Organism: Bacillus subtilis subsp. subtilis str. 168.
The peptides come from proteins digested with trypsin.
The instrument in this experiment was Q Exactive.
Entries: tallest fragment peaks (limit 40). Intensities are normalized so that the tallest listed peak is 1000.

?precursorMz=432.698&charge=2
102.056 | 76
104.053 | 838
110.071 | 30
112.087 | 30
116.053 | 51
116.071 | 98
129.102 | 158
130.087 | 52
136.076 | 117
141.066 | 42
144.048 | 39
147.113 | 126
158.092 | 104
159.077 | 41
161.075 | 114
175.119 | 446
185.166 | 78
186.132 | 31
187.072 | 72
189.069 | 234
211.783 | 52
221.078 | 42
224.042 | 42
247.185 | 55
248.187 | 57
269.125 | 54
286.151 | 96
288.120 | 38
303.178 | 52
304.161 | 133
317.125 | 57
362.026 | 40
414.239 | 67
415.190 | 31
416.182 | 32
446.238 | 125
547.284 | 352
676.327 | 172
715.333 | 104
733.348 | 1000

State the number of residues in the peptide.
Residue count: 7.

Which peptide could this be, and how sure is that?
{"MGETE[Methyl]QR": "90%"}

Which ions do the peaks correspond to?
immonium E 102.056, immonium M 104.053, immonium R-NH3 112.087, y1-NH3 158.092, GE-CO internal 159.077, a2 161.075, y1 175.119, GE internal 187.072, b2 189.069, y2-NH3 286.151, GET internal 288.120, y2 303.178, y3 446.238, y4 547.284, y5 676.327, y6-H2O 715.333, y6 733.348

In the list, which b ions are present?
b2.

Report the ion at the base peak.
That peak, m/z 733.348, is y6: the last 6 residues (GETEQR), charge 1+.